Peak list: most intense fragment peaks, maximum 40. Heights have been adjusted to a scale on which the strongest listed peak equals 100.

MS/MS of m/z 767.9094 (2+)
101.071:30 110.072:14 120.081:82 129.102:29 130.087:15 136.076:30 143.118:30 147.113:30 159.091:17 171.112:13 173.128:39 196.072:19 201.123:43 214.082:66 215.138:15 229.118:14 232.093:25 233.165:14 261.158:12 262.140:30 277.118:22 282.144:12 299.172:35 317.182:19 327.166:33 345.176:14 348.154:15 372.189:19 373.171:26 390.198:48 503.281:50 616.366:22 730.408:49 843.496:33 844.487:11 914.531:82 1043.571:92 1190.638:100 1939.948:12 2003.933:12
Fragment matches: 147.113: y1; 262.140: y2; 390.198: y3; 503.281: y4; 616.366: y5; 730.408: y6; 843.496: y7; 914.531: y8; 1043.571: y9; 1190.638: y10; 232.093: b3; 345.176: b4; 129.102: y1-H2O; 130.087: y1-NH3; 372.189: y3-H2O; 373.171: y3-NH3; 214.082: b3-H2O; 327.166: b4-H2O; 317.182: a4; 173.128: int. SL-CO; 201.123: int. SL; 233.165: int. LF-CO; 261.158: int. LF; 277.118: int. FE; 299.172: int. ALN; 348.154: int. FEA; 101.071: Imm-Q; 120.081: Imm-F
Rank 1: GSSLFEALNLLQDK 99%
Modified residues: none
Share of listed intensity explained: 84%
Bond coverage: 11 of 13
From protein: Transcobalamin-2 isoform X1 (tcn2, A0AC58JIB8)
Residues: 346-359
Order not fixed by the main ion series: G1-S3

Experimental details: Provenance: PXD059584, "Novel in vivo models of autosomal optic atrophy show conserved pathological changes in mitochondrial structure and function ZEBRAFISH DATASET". Sample source (organism): Danio rerio. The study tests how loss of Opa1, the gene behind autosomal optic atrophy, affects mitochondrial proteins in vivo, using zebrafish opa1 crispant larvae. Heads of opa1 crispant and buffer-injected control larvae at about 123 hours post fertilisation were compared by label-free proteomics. The sample: material: larval heads. Digestion of the proteins employed trypsin. The data come from Q Exactive. Fragments with a clear isotope pattern were recalculated as singly charged ions.